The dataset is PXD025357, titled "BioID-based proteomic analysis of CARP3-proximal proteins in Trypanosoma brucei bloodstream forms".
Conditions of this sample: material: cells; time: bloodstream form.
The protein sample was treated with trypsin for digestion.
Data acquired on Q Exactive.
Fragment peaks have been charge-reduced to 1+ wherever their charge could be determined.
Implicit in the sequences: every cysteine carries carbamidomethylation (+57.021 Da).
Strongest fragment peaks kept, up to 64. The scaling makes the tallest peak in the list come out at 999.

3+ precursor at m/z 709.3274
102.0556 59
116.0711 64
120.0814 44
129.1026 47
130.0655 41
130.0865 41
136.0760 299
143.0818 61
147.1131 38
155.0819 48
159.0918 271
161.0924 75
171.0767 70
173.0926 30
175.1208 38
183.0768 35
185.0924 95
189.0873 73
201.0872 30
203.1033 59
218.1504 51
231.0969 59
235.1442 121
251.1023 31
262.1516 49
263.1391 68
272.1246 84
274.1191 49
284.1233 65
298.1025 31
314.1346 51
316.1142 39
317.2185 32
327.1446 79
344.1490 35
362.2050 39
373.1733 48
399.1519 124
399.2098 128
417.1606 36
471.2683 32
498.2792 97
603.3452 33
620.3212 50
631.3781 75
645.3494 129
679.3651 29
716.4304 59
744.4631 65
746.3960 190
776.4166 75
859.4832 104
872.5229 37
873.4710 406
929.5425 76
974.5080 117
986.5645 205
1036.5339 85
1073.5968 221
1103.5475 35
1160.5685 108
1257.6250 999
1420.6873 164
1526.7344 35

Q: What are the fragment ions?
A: imm(E) (102.06), imm(F) (120.08), imm(Y) (136.08), internal PG (155.08), a_2 (161.09), b_2-H2O (171.08), internal EA-CO (173.09), y_1 (175.12), internal EA-H2O (183.08), internal TT-H2O (185.09), b_2 (189.09), internal EA (201.09), internal TT (203.10), internal TE (231.10), y_2 (262.15), b_3-H2O (272.12), internal PGE (284.12), internal EAD-H2O (298.10), internal EAD (316.11), internal LTF (362.21), b_4-H2O (373.17), internal PGED (399.15), y_3 (399.21), internal TEAD (417.16), y_4 (498.28), y_5 (645.35), y_6 (746.40), y_7 (859.48), y_8 (974.51), y_9 (1103.55), y_10 (1160.57), y_11 (1257.63), y_12 (1420.69)

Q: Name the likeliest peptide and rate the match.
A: STTTEADYPGEDLTFVHSR (99%)